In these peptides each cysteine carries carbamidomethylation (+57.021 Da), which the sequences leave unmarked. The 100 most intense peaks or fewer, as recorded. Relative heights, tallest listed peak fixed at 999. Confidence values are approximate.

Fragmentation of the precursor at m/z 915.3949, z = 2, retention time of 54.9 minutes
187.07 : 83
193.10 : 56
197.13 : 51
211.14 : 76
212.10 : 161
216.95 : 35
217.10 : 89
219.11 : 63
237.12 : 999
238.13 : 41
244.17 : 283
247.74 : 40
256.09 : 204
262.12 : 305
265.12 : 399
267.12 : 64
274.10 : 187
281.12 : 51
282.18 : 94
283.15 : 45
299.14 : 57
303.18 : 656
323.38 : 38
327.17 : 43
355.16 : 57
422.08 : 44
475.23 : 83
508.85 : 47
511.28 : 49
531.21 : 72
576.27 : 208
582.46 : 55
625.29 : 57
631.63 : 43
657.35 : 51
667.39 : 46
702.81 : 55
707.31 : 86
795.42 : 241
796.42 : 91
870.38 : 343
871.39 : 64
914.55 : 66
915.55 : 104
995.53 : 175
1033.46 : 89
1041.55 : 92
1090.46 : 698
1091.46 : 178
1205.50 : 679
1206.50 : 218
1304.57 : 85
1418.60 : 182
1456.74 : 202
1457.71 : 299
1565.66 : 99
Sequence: TYFNVDGYYMTGDGAR (0.99)
Share of listed intensity explained: 65% | Bonds covered: 11 of 15 | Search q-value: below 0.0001 | Observed mass: 1828.775 Da
Explained peaks: 303.18 [y3]; 475.23 [y5]; 576.27 [y6]; 707.31 [y7]; 870.38 [y8]; 1033.46 [y9]; 1090.46 [y10]; 1205.50 [y11]; 1304.57 [y12]; 1418.60 [y13]; 1565.66 [y14]; 265.12 [b2]; 625.29 [b5]; 237.12 [a2]; 256.09 [internal TGD-H2O]; 262.12 [internal FN]; 274.10 [internal TGD]; 238.13 [a2 isotope]; 1091.46 [y10 isotope]; 1206.50 [y11 isotope]

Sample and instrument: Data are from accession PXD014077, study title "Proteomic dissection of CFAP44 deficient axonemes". The sample was prepared from Leishmania mexicana MHOM/GT/2001/U1103. Sample details: strain: MHOM/GT/2001/U1103 Cas9 T7; material: flagellar skeletons (axonemes) of promastigotes; genotype: parental (Cas9 T7); extract: detergent- and salt-insoluble flagellar skeleton fraction. Proteins were cut into peptides with trypsin. The instrument was Q Exactive, and the fragmentation method was HCD.